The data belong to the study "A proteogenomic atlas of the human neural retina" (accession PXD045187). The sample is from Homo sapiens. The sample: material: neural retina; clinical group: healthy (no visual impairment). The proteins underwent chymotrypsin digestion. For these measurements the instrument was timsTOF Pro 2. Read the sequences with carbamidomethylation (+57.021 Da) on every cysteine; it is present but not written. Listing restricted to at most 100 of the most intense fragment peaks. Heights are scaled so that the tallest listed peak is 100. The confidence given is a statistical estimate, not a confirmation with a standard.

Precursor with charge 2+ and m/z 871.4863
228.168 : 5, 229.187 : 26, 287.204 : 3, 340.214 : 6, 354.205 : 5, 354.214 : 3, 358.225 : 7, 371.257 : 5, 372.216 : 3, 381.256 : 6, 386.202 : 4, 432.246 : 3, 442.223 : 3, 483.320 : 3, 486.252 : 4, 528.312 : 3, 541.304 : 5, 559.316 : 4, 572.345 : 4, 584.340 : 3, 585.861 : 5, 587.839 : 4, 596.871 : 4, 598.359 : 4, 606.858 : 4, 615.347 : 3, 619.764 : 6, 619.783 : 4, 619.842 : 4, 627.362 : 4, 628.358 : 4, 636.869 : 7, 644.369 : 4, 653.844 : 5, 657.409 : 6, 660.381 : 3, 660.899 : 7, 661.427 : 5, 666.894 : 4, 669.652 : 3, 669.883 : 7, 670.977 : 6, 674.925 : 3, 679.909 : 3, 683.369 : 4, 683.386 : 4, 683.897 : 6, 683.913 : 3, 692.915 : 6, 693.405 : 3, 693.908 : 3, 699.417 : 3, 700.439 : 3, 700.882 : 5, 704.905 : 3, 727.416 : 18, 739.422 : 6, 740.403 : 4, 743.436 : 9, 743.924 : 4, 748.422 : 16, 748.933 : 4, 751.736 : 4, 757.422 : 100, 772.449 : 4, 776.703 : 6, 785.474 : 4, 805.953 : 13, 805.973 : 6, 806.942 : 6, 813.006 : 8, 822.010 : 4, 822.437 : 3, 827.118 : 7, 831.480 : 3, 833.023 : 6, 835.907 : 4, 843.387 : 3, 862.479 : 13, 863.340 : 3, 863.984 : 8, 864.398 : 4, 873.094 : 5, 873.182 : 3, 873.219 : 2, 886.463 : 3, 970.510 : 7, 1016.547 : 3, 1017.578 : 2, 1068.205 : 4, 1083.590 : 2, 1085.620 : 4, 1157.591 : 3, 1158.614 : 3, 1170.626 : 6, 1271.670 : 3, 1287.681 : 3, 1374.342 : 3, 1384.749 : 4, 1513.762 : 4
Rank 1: NLSGNKIKDLSTIEPL, leaning, 70%; NLSGNKLKDISTLEPL, doubtful, 25%
Observed mass: 1740.958 Da
Peak annotations (first sequence): 572.35 y5, 627.36 b12-H2O(2+), 683.90 b13-H2O(2+), 692.92 b13(2+), 693.41 b13(2+) isotope, 693.91 b13(2+) 2nd isotope, 699.42 a7, 727.42 b7, 748.42 b14-H2O(2+), 748.93 y14-H2O(2+), 757.42 b14(2+), 772.45 y7, 805.95 b15(2+), 862.48 p-H2O(2+), 970.51 b9, 1083.59 b10, 1170.63 b11, 1271.67 b12, 1384.75 b13, 1513.76 b14